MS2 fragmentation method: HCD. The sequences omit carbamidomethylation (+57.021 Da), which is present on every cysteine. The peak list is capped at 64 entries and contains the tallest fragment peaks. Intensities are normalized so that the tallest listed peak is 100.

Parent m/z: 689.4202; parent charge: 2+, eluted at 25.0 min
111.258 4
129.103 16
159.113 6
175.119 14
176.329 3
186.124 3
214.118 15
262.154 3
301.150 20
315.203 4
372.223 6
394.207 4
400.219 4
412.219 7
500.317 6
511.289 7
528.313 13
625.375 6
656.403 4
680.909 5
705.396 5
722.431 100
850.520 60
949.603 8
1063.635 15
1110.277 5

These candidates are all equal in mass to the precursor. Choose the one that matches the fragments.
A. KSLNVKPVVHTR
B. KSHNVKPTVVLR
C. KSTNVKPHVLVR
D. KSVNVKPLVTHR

Final answer: D, KSVNVKPLVTHR.

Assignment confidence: 0.99
Identified fragments: 175.119 is y1; 186.124 is internal VN-CO; 214.118 is internal VN; 301.150 is internal SVN; 315.203 is b3; 400.219 is internal SVNV; 412.219 is b4-NH3; 500.317 is a5; 511.289 is b5-NH3; 528.313 is b5; 625.375 is y5; 656.403 is b6; 680.909 is precursor-NH3++; 705.396 is y6-NH3; 722.431 is y6; 850.520 is y7; 949.603 is y8; 1063.635 is y9